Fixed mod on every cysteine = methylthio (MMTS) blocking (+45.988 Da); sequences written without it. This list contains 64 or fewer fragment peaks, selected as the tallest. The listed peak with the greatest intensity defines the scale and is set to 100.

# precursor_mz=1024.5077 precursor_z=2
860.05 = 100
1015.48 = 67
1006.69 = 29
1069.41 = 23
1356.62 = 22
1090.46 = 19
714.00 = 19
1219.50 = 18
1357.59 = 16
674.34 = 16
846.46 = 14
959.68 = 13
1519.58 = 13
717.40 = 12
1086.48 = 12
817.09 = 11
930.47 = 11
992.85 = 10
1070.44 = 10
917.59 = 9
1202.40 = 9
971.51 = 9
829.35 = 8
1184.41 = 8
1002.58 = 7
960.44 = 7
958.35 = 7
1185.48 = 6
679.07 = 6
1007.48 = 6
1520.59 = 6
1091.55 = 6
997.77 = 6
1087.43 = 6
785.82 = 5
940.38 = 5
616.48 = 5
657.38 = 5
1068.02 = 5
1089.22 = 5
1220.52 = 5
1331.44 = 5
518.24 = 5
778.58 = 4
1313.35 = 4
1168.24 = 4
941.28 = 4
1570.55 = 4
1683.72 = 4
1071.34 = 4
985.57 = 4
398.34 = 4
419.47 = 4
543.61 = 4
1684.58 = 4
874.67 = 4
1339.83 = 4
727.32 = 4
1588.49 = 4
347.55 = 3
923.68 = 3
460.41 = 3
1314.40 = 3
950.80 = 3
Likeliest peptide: EGNDLYHEMIETGVISLK
Estimated confidence: 99%
PTMs: none
Formula: C89H142N22O31S
Share of listed intensity explained: 48%
Bonds covered: 10 of 17
Taxon: Bemisia tabaci
Precursor neutral mass: 2047.001 Da
Order taken from the database: E1-D4, G13-V14, I15-K18
Assignments: 460.41 = y4, 616.48 = y6, 674.34 = b6-H2O, 679.07 = y12^2+, 717.40 = y7, 817.09 = y14^2+, 846.46 = y8, 930.47 = a8, 940.38 = b8-H2O, 958.35 = b8, 959.68 = y9, 1015.48 = precursor-H2O^2+, 1089.22 = b9, 1090.46 = y10, 1091.55 = y10 isotope, 1184.41 = b10-H2O, 1202.40 = b10, 1219.50 = y11, 1220.52 = y11 isotope, 1313.35 = b11-H2O, 1331.44 = b11, 1356.62 = y12, 1357.59 = y12 isotope, 1519.58 = y13, 1520.59 = y13 isotope, 1570.55 = b14-H2O, 1588.49 = b14, 1683.72 = b15-H2O

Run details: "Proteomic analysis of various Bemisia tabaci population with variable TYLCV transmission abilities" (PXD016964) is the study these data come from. The sample is from Bemisia tabaci. Sample conditions: material: whole adult insects; medium: cotton seedlings. Enzyme: trypsin. Acquisition was done on LTQ Orbitrap Velos. Fragment m/z values are accurate only to about 0.5.